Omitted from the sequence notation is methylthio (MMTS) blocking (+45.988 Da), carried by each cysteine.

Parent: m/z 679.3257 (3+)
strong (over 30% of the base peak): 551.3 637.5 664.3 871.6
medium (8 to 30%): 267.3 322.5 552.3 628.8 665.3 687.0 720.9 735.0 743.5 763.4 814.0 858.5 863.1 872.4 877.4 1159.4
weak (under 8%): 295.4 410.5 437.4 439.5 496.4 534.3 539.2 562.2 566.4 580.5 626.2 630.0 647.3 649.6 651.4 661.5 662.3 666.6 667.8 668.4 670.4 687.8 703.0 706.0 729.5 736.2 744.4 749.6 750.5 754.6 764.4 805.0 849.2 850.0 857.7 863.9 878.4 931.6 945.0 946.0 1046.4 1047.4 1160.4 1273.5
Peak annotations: 551.3 -> y4, 664.3 -> y5, 763.4 -> y6, 877.4 -> y7, 706.0 -> y11++, 749.6 -> y12++, 814.0 -> y13++, 871.6 -> y14++, 945.0 -> y15++, 539.2 -> b4, 626.2 -> b5, 1046.4 -> b8, 637.5 -> b10++, 687.0 -> b11++, 743.5 -> b12++, 931.6 -> b15++, 647.3 -> y5-NH3, 552.3 -> y4 isotope, 665.3 -> y5 isotope, 764.4 -> y6 isotope, 878.4 -> y7 isotope, 1047.4 -> b8 isotope
Peptide call: FFDESKEYLNVLNDFR
Certainty: fairly confident
Molecular formula: C94H134N22O29
Theoretical neutral mass: 2034.9687 Da
Precursor error: -6.6 ppm
Explained intensity: 61%
Stretches of unproven order: K6-Y8, N13-F15

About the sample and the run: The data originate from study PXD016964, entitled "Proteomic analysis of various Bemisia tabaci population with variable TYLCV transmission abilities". Taxonomy: Bemisia tabaci. The sample: material: whole adult insects; medium: cotton seedlings. Proteins were subjected to digestion with trypsin. Analysis was carried out on LTQ Orbitrap Velos. Expect fragment mass errors of up to 0.5 m/z.